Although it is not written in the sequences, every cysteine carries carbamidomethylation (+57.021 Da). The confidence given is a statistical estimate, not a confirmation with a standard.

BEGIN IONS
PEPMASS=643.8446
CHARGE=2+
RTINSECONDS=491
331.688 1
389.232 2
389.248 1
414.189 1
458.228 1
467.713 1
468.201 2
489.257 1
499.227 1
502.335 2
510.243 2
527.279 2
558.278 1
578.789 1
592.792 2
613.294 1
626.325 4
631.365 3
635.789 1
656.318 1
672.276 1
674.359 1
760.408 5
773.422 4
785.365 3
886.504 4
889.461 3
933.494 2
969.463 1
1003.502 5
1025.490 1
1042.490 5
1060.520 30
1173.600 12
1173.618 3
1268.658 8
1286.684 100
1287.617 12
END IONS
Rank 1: LIGNEEEINKK 99%
Molecular formula: C55H95N15O20
Bonds covered: 8 of 10
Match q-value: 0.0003
Order not shown by the fragments: N9-K11
Fragment annotation: 389.248 y3, 502.335 y4, 510.243 b5-NH3, 527.279 b5, 578.789 y10-NH3++, 631.365 y5, 656.318 b6, 760.408 y6, 785.365 b7, 889.461 y7, 1003.502 y8, 1042.490 y9-H2O, 1060.520 y9, 1173.618 y10, 1286.684 parent

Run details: The digesting enzyme was trypsin.